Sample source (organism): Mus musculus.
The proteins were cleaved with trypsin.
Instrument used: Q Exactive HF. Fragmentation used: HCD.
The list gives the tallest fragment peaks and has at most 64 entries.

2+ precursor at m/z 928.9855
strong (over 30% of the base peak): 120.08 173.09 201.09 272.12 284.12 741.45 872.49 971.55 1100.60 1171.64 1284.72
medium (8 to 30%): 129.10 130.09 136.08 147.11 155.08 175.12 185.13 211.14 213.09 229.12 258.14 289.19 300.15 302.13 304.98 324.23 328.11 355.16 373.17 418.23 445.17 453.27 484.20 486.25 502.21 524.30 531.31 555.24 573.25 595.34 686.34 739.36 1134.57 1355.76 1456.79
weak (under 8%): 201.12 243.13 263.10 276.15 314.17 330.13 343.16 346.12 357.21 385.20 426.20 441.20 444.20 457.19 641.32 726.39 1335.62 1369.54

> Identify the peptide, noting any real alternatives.
AEAETALAEVMPILEAAK
Probability correct: 98%

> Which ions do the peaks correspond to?
201.09 is b2 | 741.45 is y7 | 1171.64 is y11 | 272.12 is b3 | 872.49 is y8 | 1284.72 is y12 | 1100.60 is y10 | 173.09 is a2 | 971.55 is y9 | 284.12 is AET-H2O internal | 555.24 is b6-H2O | 147.11 is y1 | 573.25 is b6 | 302.13 is AET internal | 484.20 is b5-H2O | 531.31 is y5 | 289.19 is y3 | 373.17 is AETA internal | 129.10 is y1-H2O | 453.27 is PILE internal | 418.23 is y4 | 595.34 is PILEAA internal | 300.15 is AEV internal | 686.34 is b7 | 502.21 is b5 | 130.09 is y1-NH3 | 1355.76 is y13 | 324.23 is PIL internal | 211.14 is PI internal | 185.13 is AL internal | 229.12 is EV internal | 739.36 is b8-H2O | 524.30 is PILEA internal | 201.12 is y2-NH3 | 330.13 is EAE internal | 385.20 is ALAE internal | 243.13 is LE internal | 314.17 is LAE internal | 357.21 is TALA internal